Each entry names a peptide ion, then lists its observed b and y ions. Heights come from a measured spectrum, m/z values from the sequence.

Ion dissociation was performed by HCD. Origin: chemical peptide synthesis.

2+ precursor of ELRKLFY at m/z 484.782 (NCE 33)
1. mass: 182.081 | abundance: 1000 | ann: y1
2. mass: 243.134 | abundance: 10 | ann: b2
3. mass: 320.711 | abundance: 70 | ann: b5^2
4. mass: 329.150 | abundance: 350 | ann: y2
5. mass: 394.245 | abundance: 320 | ann: b6^2
6. mass: 399.235 | abundance: 100 | ann: b3
7. mass: 420.261 | abundance: 180 | ann: y6^2
8. mass: 527.330 | abundance: 320 | ann: b4
9. mass: 570.329 | abundance: 30 | ann: y4
10. mass: 640.414 | abundance: 440 | ann: b5
11. mass: 726.430 | abundance: 110 | ann: y5
12. mass: 787.482 | abundance: 220 | ann: b6
13. mass: 839.514 | abundance: 40 | ann: y6

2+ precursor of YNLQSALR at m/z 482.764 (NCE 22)
1. mass: 175.119 | abundance: 70 | ann: y1
2. mass: 278.114 | abundance: 970 | ann: b2
3. mass: 288.203 | abundance: 60 | ann: y2
4. mass: 344.211 | abundance: 140 | ann: y6^2
5. mass: 359.240 | abundance: 100 | ann: y3
6. mass: 391.198 | abundance: 310 | ann: b3
7. mass: 401.233 | abundance: 60 | ann: y7^2
8. mass: 446.272 | abundance: 720 | ann: y4
9. mass: 519.256 | abundance: 80 | ann: b4
10. mass: 574.331 | abundance: 660 | ann: y5
11. mass: 606.288 | abundance: 10 | ann: b5
12. mass: 687.415 | abundance: 1000 | ann: y6
13. mass: 801.458 | abundance: 230 | ann: y7

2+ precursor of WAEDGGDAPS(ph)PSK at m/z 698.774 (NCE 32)
1. mass: 147.113 | abundance: 330 | ann: y1
2. mass: 234.145 | abundance: 90 | ann: y2
3. mass: 258.124 | abundance: 1000 | ann: b2
4. mass: 331.198 | abundance: 480 | ann: y3
5. mass: 387.166 | abundance: 210 | ann: b3
6. mass: 502.193 | abundance: 80 | ann: b4
7. mass: 595.249 | abundance: 720 | ann: y5
8. mass: 666.286 | abundance: 510 | ann: y6
9. mass: 781.313 | abundance: 190 | ann: y7
10. mass: 838.334 | abundance: 180 | ann: y8
11. mass: 895.356 | abundance: 550 | ann: y9
12. mass: 1010.383 | abundance: 490 | ann: y10
13. mass: 1139.425 | abundance: 290 | ann: y11
14. mass: 1210.462 | abundance: 350 | ann: y12

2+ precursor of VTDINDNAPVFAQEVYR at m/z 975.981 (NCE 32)
1. mass: 175.119 | abundance: 120 | ann: y1
2. mass: 201.123 | abundance: 290 | ann: b2
3. mass: 316.150 | abundance: 390 | ann: b3
4. mass: 338.182 | abundance: 140 | ann: y2
5. mass: 437.251 | abundance: 100 | ann: y3
6. mass: 554.793 | abundance: 40 | ann: y9^2
7. mass: 566.293 | abundance: 80 | ann: y4
8. mass: 694.352 | abundance: 160 | ann: y5
9. mass: 765.389 | abundance: 220 | ann: y6
10. mass: 912.457 | abundance: 350 | ann: y7
11. mass: 1011.526 | abundance: 50 | ann: y8
12. mass: 1108.579 | abundance: 1000 | ann: y9
13. mass: 1179.616 | abundance: 400 | ann: y10
14. mass: 1293.659 | abundance: 280 | ann: y11
15. mass: 1408.686 | abundance: 250 | ann: y12
16. mass: 1522.729 | abundance: 330 | ann: y13

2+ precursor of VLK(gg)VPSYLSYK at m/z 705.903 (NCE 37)
1. mass: 147.113 | abundance: 80 | ann: y1
2. mass: 213.160 | abundance: 60 | ann: b2
3. mass: 310.176 | abundance: 90 | ann: y2
4. mass: 397.208 | abundance: 210 | ann: y3
5. mass: 455.298 | abundance: 430 | ann: b3
6. mass: 510.292 | abundance: 120 | ann: y4
7. mass: 554.366 | abundance: 60 | ann: b4
8. mass: 673.356 | abundance: 90 | ann: y5
9. mass: 760.388 | abundance: 70 | ann: y6
10. mass: 857.440 | abundance: 1000 | ann: y7
11. mass: 956.509 | abundance: 300 | ann: y8
12. mass: 1198.647 | abundance: 70 | ann: y9

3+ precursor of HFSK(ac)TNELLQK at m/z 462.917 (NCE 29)
1. mass: 147.113 | abundance: 1000 | ann: y1
2. mass: 275.171 | abundance: 520 | ann: y2
3. mass: 285.135 | abundance: 770 | ann: b2
4. mass: 322.164 | abundance: 230 | ann: b5^2
5. mass: 372.167 | abundance: 90 | ann: b3
6. mass: 388.255 | abundance: 880 | ann: y3
7. mass: 443.706 | abundance: 280 | ann: b7^2
8. mass: 501.340 | abundance: 520 | ann: y4
9. mass: 542.272 | abundance: 600 | ann: b4
10. mass: 630.382 | abundance: 450 | ann: y5
11. mass: 643.320 | abundance: 110 | ann: b5
12. mass: 744.425 | abundance: 330 | ann: y6
13. mass: 757.363 | abundance: 200 | ann: b6
14. mass: 886.405 | abundance: 260 | ann: b7

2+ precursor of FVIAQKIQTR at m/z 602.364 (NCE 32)
1. mass: 175.119 | abundance: 490 | ann: y1
2. mass: 247.144 | abundance: 650 | ann: b2
3. mass: 276.167 | abundance: 130 | ann: y2
4. mass: 360.228 | abundance: 210 | ann: b3
5. mass: 404.225 | abundance: 190 | ann: y3
6. mass: 422.754 | abundance: 280 | ann: y7^2
7. mass: 479.296 | abundance: 580 | ann: y8^2
8. mass: 517.309 | abundance: 340 | ann: y4
9. mass: 528.830 | abundance: 80 | ann: y9^2
10. mass: 645.404 | abundance: 550 | ann: y5
11. mass: 773.463 | abundance: 600 | ann: y6
12. mass: 844.500 | abundance: 1000 | ann: y7
13. mass: 957.584 | abundance: 960 | ann: y8

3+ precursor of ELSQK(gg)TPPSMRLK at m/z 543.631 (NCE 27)
1. mass: 147.113 | abundance: 20 | ann: y1
2. mass: 243.134 | abundance: 80 | ann: b2
3. mass: 366.215 | abundance: 90 | ann: y6^2
4. mass: 401.209 | abundance: 20 | ann: b6^2
5. mass: 414.742 | abundance: 1000 | ann: y7^2
6. mass: 416.298 | abundance: 10 | ann: y3
7. mass: 465.265 | abundance: 80 | ann: y8^2
8. mass: 547.338 | abundance: 30 | ann: y4
9. mass: 586.334 | abundance: 130 | ann: y9^2
10. mass: 634.370 | abundance: 110 | ann: y5
11. mass: 650.364 | abundance: 60 | ann: y10^2
12. mass: 693.880 | abundance: 630 | ann: y11^2
13. mass: 700.362 | abundance: 40 | ann: b5
14. mass: 731.423 | abundance: 590 | ann: y6
15. mass: 750.422 | abundance: 40 | ann: y12^2
16. mass: 801.410 | abundance: 70 | ann: b6
17. mass: 828.476 | abundance: 580 | ann: y7
18. mass: 929.524 | abundance: 50 | ann: y8

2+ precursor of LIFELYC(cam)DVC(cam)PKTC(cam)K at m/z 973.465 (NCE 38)
1. mass: 147.113 | abundance: 70 | ann: y1
2. mass: 227.175 | abundance: 750 | ann: b2
3. mass: 307.143 | abundance: 220 | ann: y2
4. mass: 374.244 | abundance: 200 | ann: b3
5. mass: 408.191 | abundance: 350 | ann: y3
6. mass: 503.286 | abundance: 250 | ann: b4
7. mass: 536.286 | abundance: 120 | ann: y4
8. mass: 584.251 | abundance: 40 | ann: y9^2
9. mass: 616.370 | abundance: 20 | ann: b5
10. mass: 633.339 | abundance: 1000 | ann: y5
11. mass: 665.783 | abundance: 20 | ann: y10^2
12. mass: 793.370 | abundance: 310 | ann: y6
13. mass: 892.438 | abundance: 160 | ann: y7
14. mass: 1007.465 | abundance: 140 | ann: y8
15. mass: 1167.495 | abundance: 200 | ann: y9
16. mass: 1330.559 | abundance: 210 | ann: y10
17. mass: 1443.643 | abundance: 100 | ann: y11
18. mass: 1572.686 | abundance: 40 | ann: y12
19. mass: 1719.754 | abundance: 30 | ann: y13

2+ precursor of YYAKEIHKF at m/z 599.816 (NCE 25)
1. mass: 294.181 | abundance: 230 | ann: y2
2. mass: 327.134 | abundance: 200 | ann: b2
3. mass: 398.171 | abundance: 60 | ann: b3
4. mass: 431.240 | abundance: 80 | ann: y3
5. mass: 436.753 | abundance: 130 | ann: y7^2
6. mass: 453.229 | abundance: 20 | ann: b7^2
7. mass: 517.277 | abundance: 1000 | ann: b8^2
8. mass: 518.285 | abundance: 180 | ann: y8^2
9. mass: 544.324 | abundance: 50 | ann: y4
10. mass: 655.309 | abundance: 50 | ann: b5
11. mass: 673.367 | abundance: 80 | ann: y5
12. mass: 768.393 | abundance: 60 | ann: b6
13. mass: 801.462 | abundance: 110 | ann: y6
14. mass: 872.499 | abundance: 390 | ann: y7
15. mass: 905.452 | abundance: 250 | ann: b7
16. mass: 1035.562 | abundance: 40 | ann: y8

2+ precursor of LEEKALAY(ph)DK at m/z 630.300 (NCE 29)
1. mass: 147.113 | abundance: 130 | ann: y1
2. mass: 243.134 | abundance: 520 | ann: b2
3. mass: 262.140 | abundance: 160 | ann: y2
4. mass: 372.177 | abundance: 180 | ann: b3
5. mass: 444.715 | abundance: 140 | ann: y7^2
6. mass: 505.169 | abundance: 330 | ann: y3
7. mass: 509.236 | abundance: 510 | ann: y8^2
8. mass: 571.309 | abundance: 260 | ann: b5
9. mass: 573.758 | abundance: 270 | ann: y9^2
10. mass: 576.207 | abundance: 560 | ann: y4
11. mass: 684.393 | abundance: 160 | ann: b6
12. mass: 689.291 | abundance: 630 | ann: y5
13. mass: 755.430 | abundance: 120 | ann: b7
14. mass: 760.328 | abundance: 1000 | ann: y6
15. mass: 888.423 | abundance: 330 | ann: y7
16. mass: 998.459 | abundance: 70 | ann: b8
17. mass: 1017.465 | abundance: 300 | ann: y8
18. mass: 1113.486 | abundance: 130 | ann: b9
19. mass: 1146.508 | abundance: 50 | ann: y9

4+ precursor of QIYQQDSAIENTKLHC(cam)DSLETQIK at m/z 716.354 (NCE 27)
1. mass: 147.113 | abundance: 364 | ann: y1
2. mass: 242.150 | abundance: 273 | ann: b2
3. mass: 405.213 | abundance: 182 | ann: b3
4. mass: 489.303 | abundance: 91 | ann: y4
5. mass: 547.263 | abundance: 91 | ann: y9^2
6. mass: 605.968 | abundance: 182 | ann: y15^3
7. mass: 615.793 | abundance: 182 | ann: y10^2
8. mass: 618.346 | abundance: 91 | ann: y5
9. mass: 643.663 | abundance: 273 | ann: y16^3
10. mass: 696.353 | abundance: 182 | ann: y18^3
11. mass: 711.329 | abundance: 273 | ann: b18^3
12. mass: 734.695 | abundance: 364 | ann: y19^3
13. mass: 777.381 | abundance: 182 | ann: y20^3
14. mass: 786.906 | abundance: 91 | ann: y13^2
15. mass: 816.915 | abundance: 91 | ann: b14^2
16. mass: 818.462 | abundance: 182 | ann: y7
17. mass: 820.067 | abundance: 182 | ann: y21^3
18. mass: 843.928 | abundance: 545 | ann: y14^2
19. mass: 874.422 | abundance: 545 | ann: y22^3
20. mass: 908.449 | abundance: 1000 | ann: y15^2
21. mass: 964.991 | abundance: 455 | ann: y16^2
22. mass: 1000.510 | abundance: 364 | ann: y17^2
23. mass: 1044.026 | abundance: 364 | ann: y18^2
24. mass: 1093.519 | abundance: 182 | ann: y9
25. mass: 1101.539 | abundance: 91 | ann: y19^2
26. mass: 1165.568 | abundance: 182 | ann: y20^2
27. mass: 1230.578 | abundance: 182 | ann: y10
28. mass: 1343.662 | abundance: 91 | ann: y11